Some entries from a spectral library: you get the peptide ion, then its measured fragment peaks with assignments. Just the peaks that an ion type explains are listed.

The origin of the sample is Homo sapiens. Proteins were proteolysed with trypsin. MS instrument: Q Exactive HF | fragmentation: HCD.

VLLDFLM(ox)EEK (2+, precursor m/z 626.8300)
• 102.056 5.8 "imm. E"
• 120.081 27.3 "imm. F"
• 129.103 9.8 "y1-H2O"
• 130.087 5.4 "y1-NH3"
• 147.113 11.4 "y1"
• 185.166 100.0 "a2"
• 199.181 13.2 "LL-CO internal"
• 201.124 7.4 "LD-CO internal"
• 213.161 60.8 "b2"
• 227.176 6.3 "LL internal"
• 229.119 8.4 "LD internal"
• 276.157 3.9 "y2"
• 277.087 3.7 "M(ox)E internal"
• 342.206 6.0 "LLD internal"
• 376.189 8.6 "LDF internal"
• 387.191 5.7 "y3-H2O"
• 405.198 4.6 "y3"
• 488.236 6.7 "y4-CH4SO"
• 552.237 13.4 "y4"
• 601.320 5.3 "y5-CH4SO"
• 665.315 9.9 "y5"
• 748.391 12.3 "y6-CH4SO"
• 812.387 18.5 "y6"
• 863.419 19.2 "y7-CH4SO"
• 927.417 31.7 "y7"
• 976.504 34.5 "y8-CH4SO"
• 1040.501 41.7 "y8"
• 1089.580 4.3 "y9-CH4SO"
• 1153.585 7.0 "y9"
Match confidence: 0.99

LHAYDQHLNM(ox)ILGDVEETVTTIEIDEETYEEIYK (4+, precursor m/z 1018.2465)
• 102.056 40.5 "imm. E"
• 136.076 55.4 "imm. Y"
• 147.114 54.0 "y1"
• 251.152 69.7 "b2"
• 310.177 79.4 "y2"
• 508.254 70.1 "b13³⁺"
• 552.306 47.8 "y4"
• 676.829 36.7 "b11²⁺"
• 681.350 40.2 "y5"
• 733.370 41.3 "b12²⁺"
• 819.395 100.0 "b14²⁺"
• 844.417 43.9 "y6"
• 865.408 63.7 "b7"
• 868.927 85.2 "b15²⁺"
• 933.451 83.4 "b16²⁺"
• 945.461 51.6 "y7"
• 978.492 59.1 "b8"
• 997.969 54.1 "b17²⁺"
• 1039.494 92.0 "b18-H2O²⁺"
• 1048.496 53.5 "b18²⁺"
• 1074.504 34.5 "y8"
• 1089.032 36.6 "b19-H2O²⁺"
• 1089.525 56.6 "b19-NH3²⁺"
• 1318.578 79.9 "y10"
• 1431.659 48.7 "y11"
• 1560.705 54.1 "y12"
Match confidence: 0.90

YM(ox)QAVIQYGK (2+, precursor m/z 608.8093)
• 101.072 19.4 "imm. Q"
• 129.103 69.5 "y1-H2O"
• 130.087 22.9 "y1-NH3"
• 136.076 100.0 "imm. Y"
• 147.113 39.4 "y1"
• 204.135 31.1 "y2"
• 247.109 19.3 "b2-CH4SO"
• 311.107 35.7 "b2"
• 367.199 43.4 "y3"
• 478.232 19.8 "y4-NH3"
• 495.263 23.6 "y4"
• 707.412 23.7 "y6"
• 778.452 26.2 "y7"
• 889.486 25.9 "y8-NH3"
• 906.510 28.1 "y8"
Match confidence: 0.99

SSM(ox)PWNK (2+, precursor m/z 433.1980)
• 129.103 100.0 "y1-H2O"
• 130.087 47.3 "y1-NH3"
• 147.077 28.4 "a2"
• 147.113 96.6 "y1"
• 159.093 16.1 "imm. W"
• 175.072 17.9 "b2"
• 261.156 38.0 "y2"
• 398.180 15.4 "PWN internal"
• 544.290 82.2 "y4"
Match confidence: 0.98

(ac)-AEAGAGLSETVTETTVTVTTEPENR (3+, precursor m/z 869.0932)
• 102.056 21.6 "imm. E"
• 114.056 17.4 "b1"
• 173.129 12.8 "LS-CO internal"
• 175.120 18.3 "y1"
• 201.124 22.1 "LS internal"
• 243.098 58.4 "b2"
• 289.162 11.4 "y2"
• 314.136 70.4 "b3"
• 371.157 100.0 "b4"
• 442.195 44.9 "b5"
• 499.218 66.9 "b6"
• 515.260 92.8 "y4"
• 612.304 15.7 "b7"
• 644.305 22.8 "y5"
• 745.347 27.8 "y6"
• 846.400 73.2 "y7"
• 945.466 28.3 "y8"
• 1046.516 58.8 "y9"
• 1145.589 21.2 "y10"
Match confidence: 0.99

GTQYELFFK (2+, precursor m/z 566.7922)
• 101.072 17.4 "imm. Q"
• 102.056 8.1 "imm. E"
• 120.081 100.0 "imm. F"
• 129.103 28.2 "y1-H2O"
• 130.087 18.0 "y1-NH3"
• 131.082 8.4 "a2"
• 136.076 40.1 "imm. Y"
• 141.066 12.3 "b2-H2O"
• 147.113 29.2 "y1"
• 159.077 9.3 "b2"
• 294.182 11.9 "y2"
• 441.250 9.8 "y3"
• 478.750 7.7 "y7-H2O²⁺"
• 554.334 7.1 "y4"
• 683.375 8.3 "y5"
• 846.446 19.2 "y6"
Match confidence: 0.99